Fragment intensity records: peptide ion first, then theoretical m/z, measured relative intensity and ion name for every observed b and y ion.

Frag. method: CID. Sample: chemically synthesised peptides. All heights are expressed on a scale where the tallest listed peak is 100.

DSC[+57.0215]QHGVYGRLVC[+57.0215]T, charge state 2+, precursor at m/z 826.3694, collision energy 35
m/z = 280.10, ab = 7, label = y2;
m/z = 363.10, ab = 3, label = b3;
m/z = 379.16, ab = 2, label = y3;
m/z = 474.19, ab = 1, label = b8++;
m/z = 484.26, ab = 1, label = y8++;
m/z = 491.16, ab = 2, label = b4;
m/z = 492.25, ab = 2, label = y4;
m/z = 502.70, ab = 1, label = b9++;
m/z = 580.75, ab = 13, label = b10++;
m/z = 581.30, ab = 20, label = y10++;
m/z = 628.21, ab = 32, label = b5;
m/z = 637.29, ab = 28, label = b11++;
m/z = 645.32, ab = 2, label = y11++;
m/z = 648.35, ab = 6, label = y5;
m/z = 685.24, ab = 17, label = b6;
m/z = 686.82, ab = 85, label = b12++;
m/z = 705.37, ab = 41, label = y6;
m/z = 725.34, ab = 13, label = y12++;
m/z = 766.84, ab = 58, label = b13++;
m/z = 768.86, ab = 94, label = y13++;
m/z = 784.30, ab = 42, label = b7;
m/z = 868.43, ab = 72, label = y7;
m/z = 947.37, ab = 25, label = b8;
m/z = 967.50, ab = 19, label = y8;
m/z = 1004.39, ab = 5, label = b9;
m/z = 1024.52, ab = 100, label = y9;
m/z = 1160.49, ab = 7, label = b10;
m/z = 1161.58, ab = 40, label = y10;
m/z = 1273.57, ab = 9, label = b11;
m/z = 1289.64, ab = 4, label = y11;
m/z = 1372.64, ab = 21, label = b12;
m/z = 1449.67, ab = 1, label = y12;
m/z = 1532.67, ab = 1, label = b13

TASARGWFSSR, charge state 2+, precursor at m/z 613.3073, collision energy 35
m/z = 173.09, ab = 1, label = b2;
m/z = 175.12, ab = 17, label = y1;
m/z = 244.13, ab = 7, label = b5++;
m/z = 260.12, ab = 7, label = b3;
m/z = 262.15, ab = 6, label = y2;
m/z = 331.16, ab = 4, label = b4;
m/z = 349.18, ab = 12, label = y3;
m/z = 370.18, ab = 8, label = y6++;
m/z = 439.22, ab = 16, label = b8++;
m/z = 448.23, ab = 2, label = y7++;
m/z = 483.75, ab = 12, label = y8++;
m/z = 487.26, ab = 41, label = b5;
m/z = 496.25, ab = 39, label = y4;
m/z = 526.25, ab = 1, label = b10++;
m/z = 527.26, ab = 43, label = y9++;
m/z = 544.28, ab = 11, label = b6;
m/z = 562.78, ab = 18, label = y10++;
m/z = 682.33, ab = 18, label = y5;
m/z = 730.36, ab = 24, label = b7;
m/z = 739.35, ab = 100, label = y6;
m/z = 877.43, ab = 30, label = b8;
m/z = 895.45, ab = 4, label = y7;
m/z = 964.46, ab = 26, label = b9;
m/z = 966.49, ab = 2, label = y8;
m/z = 1051.50, ab = 34, label = b10;
m/z = 1053.52, ab = 3, label = y9

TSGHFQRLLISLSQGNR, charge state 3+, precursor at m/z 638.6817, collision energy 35
m/z = 189.09, ab = 2, label = b2;
m/z = 246.11, ab = 1, label = b3;
m/z = 281.14, ab = 1, label = y5++;
m/z = 289.16, ab = 2, label = y2;
m/z = 337.68, ab = 2, label = y6++;
m/z = 346.18, ab = 9, label = y3;
m/z = 381.20, ab = 6, label = y7++;
m/z = 383.17, ab = 7, label = b4;
m/z = 407.70, ab = 7, label = b7++;
m/z = 437.74, ab = 3, label = y8++;
m/z = 464.24, ab = 27, label = b8++;
m/z = 474.24, ab = 17, label = y4;
m/z = 494.28, ab = 7, label = y9++;
m/z = 520.79, ab = 100, label = b9++;
m/z = 530.24, ab = 15, label = b5;
m/z = 550.82, ab = 10, label = y10++;
m/z = 561.27, ab = 65, label = y5;
m/z = 577.33, ab = 76, label = b10++;
m/z = 628.88, ab = 22, label = y11++;
m/z = 658.29, ab = 6, label = b6;
m/z = 674.36, ab = 25, label = y6;
m/z = 677.39, ab = 39, label = b12++;
m/z = 692.90, ab = 21, label = y12++;
m/z = 720.90, ab = 29, label = b13++;
m/z = 761.39, ab = 74, label = y7;
m/z = 766.44, ab = 49, label = y13++;
m/z = 813.44, ab = 10, label = b15++;
m/z = 814.40, ab = 9, label = b7;
m/z = 834.97, ab = 8, label = y14++;
m/z = 863.48, ab = 22, label = y15++;
m/z = 870.46, ab = 32, label = b16++;
m/z = 874.47, ab = 46, label = y8;
m/z = 906.99, ab = 6, label = y16++;
m/z = 927.48, ab = 7, label = b8;
m/z = 987.56, ab = 5, label = y9;
m/z = 1040.56, ab = 10, label = b9;
m/z = 1100.64, ab = 1, label = y10;
m/z = 1153.65, ab = 5, label = b10;
m/z = 1240.68, ab = 1, label = b11;
m/z = 1440.80, ab = 1, label = b13

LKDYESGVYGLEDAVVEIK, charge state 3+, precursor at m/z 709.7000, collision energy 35
m/z = 242.19, ab = 3, label = b2;
m/z = 260.20, ab = 17, label = y2;
m/z = 294.19, ab = 1, label = y5++;
m/z = 325.16, ab = 1, label = b5++;
m/z = 357.21, ab = 2, label = b3;
m/z = 368.68, ab = 1, label = b6++;
m/z = 387.22, ab = 1, label = y7++;
m/z = 389.24, ab = 34, label = y3;
m/z = 397.19, ab = 4, label = b7++;
m/z = 446.72, ab = 3, label = b8++;
m/z = 451.75, ab = 4, label = y8++;
m/z = 488.31, ab = 62, label = y4;
m/z = 508.29, ab = 13, label = y9++;
m/z = 520.28, ab = 4, label = b4;
m/z = 528.26, ab = 14, label = b9++;
m/z = 536.80, ab = 11, label = y10++;
m/z = 556.77, ab = 9, label = b10++;
m/z = 587.38, ab = 34, label = y5;
m/z = 613.31, ab = 41, label = b11++;
m/z = 618.33, ab = 34, label = y11++;
m/z = 649.32, ab = 15, label = b5;
m/z = 658.41, ab = 29, label = y6;
m/z = 667.86, ab = 3, label = y12++;
m/z = 677.83, ab = 57, label = b12++;
m/z = 735.34, ab = 31, label = b13++;
m/z = 736.35, ab = 7, label = b6;
m/z = 739.89, ab = 6, label = y14++;
m/z = 770.86, ab = 20, label = b14++;
m/z = 773.44, ab = 84, label = y7;
m/z = 793.37, ab = 5, label = b7;
m/z = 804.41, ab = 4, label = y15++;
m/z = 820.40, ab = 34, label = b15++;
m/z = 869.93, ab = 40, label = b16++;
m/z = 885.94, ab = 4, label = y16++;
m/z = 892.44, ab = 46, label = b8;
m/z = 902.48, ab = 100, label = y8;
m/z = 934.45, ab = 43, label = b17++;
m/z = 943.46, ab = 6, label = y17++;
m/z = 1007.50, ab = 1, label = y18++;
m/z = 1015.57, ab = 17, label = y9;
m/z = 1055.50, ab = 26, label = b9;
m/z = 1072.59, ab = 41, label = y10;
m/z = 1112.53, ab = 15, label = b10;
m/z = 1225.61, ab = 10, label = b11;
m/z = 1235.65, ab = 11, label = y11;
m/z = 1334.72, ab = 1, label = y12;
m/z = 1354.65, ab = 1, label = b12;
m/z = 1469.68, ab = 1, label = b13;
m/z = 1540.72, ab = 1, label = b14;
m/z = 1607.82, ab = 1, label = y15;
m/z = 1639.79, ab = 1, label = b15;
m/z = 1738.85, ab = 1, label = b16

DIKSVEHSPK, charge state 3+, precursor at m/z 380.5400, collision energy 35
m/z = 147.11, ab = 6, label = y1;
m/z = 166.10, ab = 2, label = y3++;
m/z = 179.11, ab = 1, label = b3++;
m/z = 222.63, ab = 1, label = b4++;
m/z = 229.12, ab = 11, label = b2;
m/z = 234.63, ab = 25, label = y4++;
m/z = 244.17, ab = 9, label = y2;
m/z = 272.16, ab = 4, label = b5++;
m/z = 299.15, ab = 5, label = y5++;
m/z = 331.20, ab = 24, label = y3;
m/z = 336.68, ab = 59, label = b6++;
m/z = 348.69, ab = 7, label = y6++;
m/z = 392.20, ab = 46, label = y7++;
m/z = 405.21, ab = 14, label = b7++;
m/z = 444.25, ab = 14, label = b4;
m/z = 448.73, ab = 23, label = b8++;
m/z = 456.25, ab = 100, label = y8++;
m/z = 468.26, ab = 22, label = y4;
m/z = 497.25, ab = 20, label = b9++;
m/z = 512.79, ab = 10, label = y9++;
m/z = 543.31, ab = 21, label = b5;
m/z = 597.30, ab = 6, label = y5;
m/z = 672.36, ab = 6, label = b6;
m/z = 696.37, ab = 1, label = y6;
m/z = 783.40, ab = 8, label = y7;
m/z = 809.42, ab = 1, label = b7;
m/z = 896.45, ab = 1, label = b8

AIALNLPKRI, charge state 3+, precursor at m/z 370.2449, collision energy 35
m/z = 132.10, ab = 1, label = y1;
m/z = 144.61, ab = 1, label = y2++;
m/z = 185.13, ab = 12, label = b2;
m/z = 256.17, ab = 1, label = b3;
m/z = 257.18, ab = 1, label = y4++;
m/z = 288.20, ab = 1, label = y2;
m/z = 313.72, ab = 1, label = y5++;
m/z = 370.74, ab = 1, label = y6++;
m/z = 411.27, ab = 1, label = b8++;
m/z = 416.30, ab = 1, label = y3;
m/z = 427.28, ab = 4, label = y7++;
m/z = 462.80, ab = 100, label = y8++;
m/z = 483.29, ab = 1, label = b5;
m/z = 489.32, ab = 1, label = b9++;
m/z = 513.35, ab = 1, label = y4;
m/z = 519.35, ab = 2, label = y9++;
m/z = 596.38, ab = 1, label = b6;
m/z = 626.43, ab = 1, label = y5;
m/z = 740.48, ab = 1, label = y6

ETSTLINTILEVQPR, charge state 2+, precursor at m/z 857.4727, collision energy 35
m/z = 272.17, ab = 29, label = y2;
m/z = 318.13, ab = 1, label = b3;
m/z = 400.23, ab = 87, label = y3;
m/z = 419.18, ab = 1, label = b4;
m/z = 478.28, ab = 3, label = y8++;
m/z = 499.30, ab = 41, label = y4;
m/z = 532.26, ab = 10, label = b5;
m/z = 628.34, ab = 81, label = y5;
m/z = 645.35, ab = 14, label = b6;
m/z = 648.39, ab = 1, label = y11++;
m/z = 698.91, ab = 1, label = y12++;
m/z = 741.43, ab = 95, label = y6;
m/z = 742.43, ab = 30, label = y13++;
m/z = 759.39, ab = 6, label = b7;
m/z = 792.95, ab = 1, label = y14++;
m/z = 854.51, ab = 1, label = y7;
m/z = 860.44, ab = 1, label = b8;
m/z = 955.56, ab = 52, label = y8;
m/z = 973.52, ab = 21, label = b9;
m/z = 1069.60, ab = 100, label = y9;
m/z = 1086.60, ab = 19, label = b10;
m/z = 1182.68, ab = 51, label = y10;
m/z = 1215.65, ab = 14, label = b11;
m/z = 1295.77, ab = 8, label = y11;
m/z = 1314.72, ab = 51, label = b12;
m/z = 1396.82, ab = 3, label = y12;
m/z = 1442.77, ab = 37, label = b13;
m/z = 1483.85, ab = 1, label = y13;
m/z = 1539.83, ab = 1, label = b14;
m/z = 1584.90, ab = 1, label = y14

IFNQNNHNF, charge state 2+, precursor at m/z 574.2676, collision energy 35
m/z = 166.09, ab = 1, label = y1;
m/z = 261.16, ab = 29, label = b2;
m/z = 266.12, ab = 1, label = y4++;
m/z = 280.13, ab = 4, label = y2;
m/z = 323.14, ab = 1, label = y5++;
m/z = 375.20, ab = 8, label = b3;
m/z = 387.17, ab = 1, label = y6++;
m/z = 417.19, ab = 9, label = y3;
m/z = 444.19, ab = 35, label = y7++;
m/z = 491.73, ab = 51, label = b8++;
m/z = 503.26, ab = 12, label = b4;
m/z = 517.73, ab = 34, label = y8++;
m/z = 531.23, ab = 13, label = y4;
m/z = 617.30, ab = 5, label = b5;
m/z = 645.27, ab = 28, label = y5;
m/z = 731.35, ab = 3, label = b6;
m/z = 773.33, ab = 15, label = y6;
m/z = 868.41, ab = 7, label = b7;
m/z = 887.38, ab = 100, label = y7;
m/z = 982.45, ab = 3, label = b8;
m/z = 1034.44, ab = 8, label = y8

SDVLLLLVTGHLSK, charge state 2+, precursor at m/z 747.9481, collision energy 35
m/z = 234.14, ab = 9, label = y2;
m/z = 302.13, ab = 14, label = b3;
m/z = 347.23, ab = 10, label = y3;
m/z = 371.22, ab = 2, label = y7++;
m/z = 415.22, ab = 28, label = b4;
m/z = 484.29, ab = 34, label = y4;
m/z = 484.30, ab = 34, label = y9++;
m/z = 528.30, ab = 43, label = b5;
m/z = 540.84, ab = 7, label = y10++;
m/z = 541.31, ab = 81, label = y5;
m/z = 597.38, ab = 18, label = y11++;
m/z = 631.38, ab = 7, label = b12++;
m/z = 641.39, ab = 60, label = b6;
m/z = 642.36, ab = 88, label = y6;
m/z = 646.92, ab = 17, label = y12++;
m/z = 674.90, ab = 8, label = b13++;
m/z = 704.43, ab = 15, label = y13++;
m/z = 741.43, ab = 64, label = y7;
m/z = 754.47, ab = 15, label = b7;
m/z = 853.54, ab = 22, label = b8;
m/z = 854.51, ab = 100, label = y8;
m/z = 954.59, ab = 24, label = b9;
m/z = 967.59, ab = 100, label = y9;
m/z = 1011.61, ab = 4, label = b10;
m/z = 1080.68, ab = 38, label = y10;
m/z = 1148.67, ab = 24, label = b11;
m/z = 1193.76, ab = 7, label = y11;
m/z = 1261.75, ab = 35, label = b12;
m/z = 1292.83, ab = 1, label = y12;
m/z = 1348.78, ab = 18, label = b13

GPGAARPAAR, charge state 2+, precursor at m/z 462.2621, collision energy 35
m/z = 155.08, ab = 8, label = b2;
m/z = 175.12, ab = 45, label = y1;
m/z = 212.10, ab = 8, label = b3;
m/z = 246.16, ab = 2, label = y2;
m/z = 283.14, ab = 8, label = b4;
m/z = 317.19, ab = 4, label = y3;
m/z = 321.20, ab = 6, label = y6++;
m/z = 354.18, ab = 13, label = b5;
m/z = 356.71, ab = 9, label = y7++;
m/z = 375.21, ab = 2, label = b9++;
m/z = 385.23, ab = 92, label = y8++;
m/z = 414.25, ab = 100, label = y4;
m/z = 433.75, ab = 15, label = y9++;
m/z = 510.28, ab = 55, label = b6;
m/z = 570.35, ab = 4, label = y5;
m/z = 607.33, ab = 6, label = b7;
m/z = 641.38, ab = 6, label = y6;
m/z = 678.37, ab = 4, label = b8;
m/z = 712.42, ab = 2, label = y7;
m/z = 749.41, ab = 75, label = b9;
m/z = 769.44, ab = 5, label = y8

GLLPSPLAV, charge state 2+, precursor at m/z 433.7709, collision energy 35
m/z = 171.11, ab = 9, label = b2;
m/z = 189.12, ab = 8, label = y2;
m/z = 284.20, ab = 48, label = b3;
m/z = 302.21, ab = 1, label = y3;
m/z = 381.25, ab = 22, label = b4;
m/z = 399.26, ab = 26, label = y4;
m/z = 468.28, ab = 23, label = b5;
m/z = 486.29, ab = 30, label = y5;
m/z = 565.33, ab = 2, label = b6;
m/z = 583.34, ab = 100, label = y6;
m/z = 678.42, ab = 21, label = b7;
m/z = 696.43, ab = 5, label = y7;
m/z = 749.46, ab = 53, label = b8;
m/z = 809.51, ab = 1, label = y8

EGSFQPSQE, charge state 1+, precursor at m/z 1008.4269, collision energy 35
m/z = 363.15, ab = 2, label = y3;
m/z = 421.17, ab = 1, label = b4;
m/z = 460.20, ab = 100, label = y4;
m/z = 549.23, ab = 6, label = b5;
m/z = 588.26, ab = 7, label = y5;
m/z = 646.28, ab = 1, label = b6;
m/z = 733.32, ab = 4, label = b7;
m/z = 735.33, ab = 3, label = y6;
m/z = 822.36, ab = 2, label = y7;
m/z = 861.37, ab = 19, label = b8;
m/z = 879.38, ab = 1, label = y8